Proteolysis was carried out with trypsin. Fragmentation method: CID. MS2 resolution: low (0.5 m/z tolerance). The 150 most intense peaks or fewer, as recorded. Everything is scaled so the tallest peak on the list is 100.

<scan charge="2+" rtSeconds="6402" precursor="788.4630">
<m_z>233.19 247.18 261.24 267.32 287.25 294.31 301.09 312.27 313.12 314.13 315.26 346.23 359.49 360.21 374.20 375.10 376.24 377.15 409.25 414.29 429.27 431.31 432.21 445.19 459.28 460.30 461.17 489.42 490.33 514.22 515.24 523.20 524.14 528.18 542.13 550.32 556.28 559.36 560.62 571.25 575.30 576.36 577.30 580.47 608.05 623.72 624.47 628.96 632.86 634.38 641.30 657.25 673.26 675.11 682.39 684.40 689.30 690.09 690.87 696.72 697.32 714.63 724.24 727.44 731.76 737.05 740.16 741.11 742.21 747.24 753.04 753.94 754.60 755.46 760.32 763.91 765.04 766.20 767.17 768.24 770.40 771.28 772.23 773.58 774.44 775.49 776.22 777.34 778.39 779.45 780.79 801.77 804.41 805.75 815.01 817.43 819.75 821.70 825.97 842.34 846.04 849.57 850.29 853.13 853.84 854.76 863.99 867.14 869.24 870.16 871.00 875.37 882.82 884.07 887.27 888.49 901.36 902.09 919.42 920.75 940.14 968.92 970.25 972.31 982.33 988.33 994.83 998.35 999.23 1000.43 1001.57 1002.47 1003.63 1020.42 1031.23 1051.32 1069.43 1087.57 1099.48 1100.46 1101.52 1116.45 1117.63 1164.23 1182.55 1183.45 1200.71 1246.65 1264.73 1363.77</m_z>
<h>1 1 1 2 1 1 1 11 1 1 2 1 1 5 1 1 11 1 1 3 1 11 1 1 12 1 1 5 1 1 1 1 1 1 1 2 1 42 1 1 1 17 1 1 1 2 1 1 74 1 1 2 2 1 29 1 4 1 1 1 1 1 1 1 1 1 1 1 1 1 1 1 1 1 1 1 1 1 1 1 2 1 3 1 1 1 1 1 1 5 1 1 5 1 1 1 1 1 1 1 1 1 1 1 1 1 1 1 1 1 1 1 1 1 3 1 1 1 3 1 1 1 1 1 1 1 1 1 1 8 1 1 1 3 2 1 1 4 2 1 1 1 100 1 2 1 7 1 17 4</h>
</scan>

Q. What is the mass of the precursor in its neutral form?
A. Neutral mass: 1574.911 Da; formula: (m/z − 1.00728) × 2.

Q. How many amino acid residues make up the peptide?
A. The peptide is 12 residues long.

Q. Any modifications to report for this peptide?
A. Yes, it bears a TMT 6/10/11-plex tag on K12.

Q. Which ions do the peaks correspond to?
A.
m/z 312.27: b3
m/z 376.24: y1
m/z 377.15: y1 iso1
m/z 431.31: a4
m/z 459.28: b4
m/z 460.30: b4 iso1
m/z 489.42: y2
m/z 490.33: y2 iso1
m/z 559.36: y8^2
m/z 576.36: y3
m/z 577.30: y3 iso1
m/z 623.72: y9-18^2
m/z 632.86: y9^2
m/z 682.39: y10^2
m/z 689.30: y4
m/z 772.23: b7
m/z 779.45: prec-18^2
m/z 804.41: y5
m/z 887.27: b8
m/z 919.42: y6
m/z 1000.43: b9
m/z 1001.57: b9 iso1
m/z 1020.42: y7
m/z 1087.57: b10
m/z 1117.63: y8
m/z 1182.55: b11-18
m/z 1183.45: b11-18 iso1
m/z 1200.71: b11
m/z 1264.73: y9
m/z 1363.77: y10

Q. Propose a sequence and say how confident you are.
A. LVVFPTDDISLK[+229.1629]
Estimated probability: 99%
Runners-up: -

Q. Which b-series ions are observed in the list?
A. b3, b4, b7, b8, b9, b10 and b11.

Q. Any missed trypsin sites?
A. Missed sites: 0.

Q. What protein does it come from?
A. Neural cell adhesion molecule L1 (L1cam, P11627), residues 45 to 56; number of other genes with the same peptide: 1.